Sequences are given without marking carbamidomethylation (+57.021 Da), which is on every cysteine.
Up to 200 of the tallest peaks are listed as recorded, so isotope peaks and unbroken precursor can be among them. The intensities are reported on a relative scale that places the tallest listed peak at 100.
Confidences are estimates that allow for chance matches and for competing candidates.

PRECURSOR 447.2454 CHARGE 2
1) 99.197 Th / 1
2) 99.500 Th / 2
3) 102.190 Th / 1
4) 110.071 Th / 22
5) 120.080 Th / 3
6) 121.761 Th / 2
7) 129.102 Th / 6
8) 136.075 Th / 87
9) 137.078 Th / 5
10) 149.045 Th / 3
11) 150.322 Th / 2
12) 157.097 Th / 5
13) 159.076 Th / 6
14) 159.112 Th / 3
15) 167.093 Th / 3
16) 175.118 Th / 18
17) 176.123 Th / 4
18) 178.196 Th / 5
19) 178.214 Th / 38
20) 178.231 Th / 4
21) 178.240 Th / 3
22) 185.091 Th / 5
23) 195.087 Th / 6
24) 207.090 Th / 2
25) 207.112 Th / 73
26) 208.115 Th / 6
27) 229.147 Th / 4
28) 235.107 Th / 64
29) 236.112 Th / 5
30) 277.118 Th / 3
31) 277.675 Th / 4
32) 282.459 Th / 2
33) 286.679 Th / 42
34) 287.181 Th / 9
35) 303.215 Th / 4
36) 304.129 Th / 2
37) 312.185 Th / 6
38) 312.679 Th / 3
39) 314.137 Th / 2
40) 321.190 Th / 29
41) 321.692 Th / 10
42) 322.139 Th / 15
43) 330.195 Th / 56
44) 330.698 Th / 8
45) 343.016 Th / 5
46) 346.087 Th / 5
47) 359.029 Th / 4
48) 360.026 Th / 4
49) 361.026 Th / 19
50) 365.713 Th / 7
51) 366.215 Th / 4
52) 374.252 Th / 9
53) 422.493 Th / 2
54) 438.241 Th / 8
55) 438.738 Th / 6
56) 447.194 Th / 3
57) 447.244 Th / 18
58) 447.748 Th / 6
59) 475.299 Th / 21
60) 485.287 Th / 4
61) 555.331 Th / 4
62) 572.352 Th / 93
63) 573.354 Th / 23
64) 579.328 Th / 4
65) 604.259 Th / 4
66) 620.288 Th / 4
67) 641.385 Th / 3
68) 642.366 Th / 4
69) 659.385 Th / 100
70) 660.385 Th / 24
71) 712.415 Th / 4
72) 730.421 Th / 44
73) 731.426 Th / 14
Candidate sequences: {"YASPTAKR": "very strong, 99%"}
Modified residues: none; Molecular formula: C39H64N12O12; Theoretical neutral mass: 892.4767 Da; Precursor error: -0.5 ppm; Share of listed intensity explained: 81%; Backbone bonds with an ion: 7 of 7; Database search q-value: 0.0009; Neutral mass: 892.476 Da; Cleavage: one end was not made by the enzyme
Marked peaks: [(175.118, "y1+"), (303.215, "y2+"), (374.252, "y3+"), (475.299, "y4+"), (572.352, "y5+"), (286.679, "y5++"), (659.385, "y6+"), (330.195, "y6++"), (730.421, "y7+"), (365.713, "y7++"), (235.107, "b2+"), (322.139, "b3+"), (229.147, "y4-H2O++"), (555.331, "y5-NH3+"), (277.675, "y5-H2O++"), (321.190, "y6-H2O++"), (712.415, "y7-H2O+"), (304.129, "b3-H2O+"), (207.112, "a2+"), (438.241, "precursor-H2O++"), (447.244, "precursor++"), (157.097, "internal SP-CO"), (159.076, "internal AS"), (185.091, "internal SP"), (136.075, "Imm-Y"), (137.078, "Imm-Y isotope"), (176.123, "y1+ isotope"), (208.115, "a2+ isotope"), (236.112, "b2+ isotope"), (287.181, "y5++ isotope"), (321.692, "y6-H2O++ isotope"), (330.698, "y6++ isotope"), (366.215, "y7++ isotope"), (447.748, "precursor++ isotope"), (573.354, "y5+ isotope"), (660.385, "y6+ isotope"), (731.426, "y7+ isotope")]

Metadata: The sample under study is from Macaca mulatta. The proteins were cleaved with trypsin. Mass spectrometer Orbitrap Fusion Lumos, fragmentation HCD.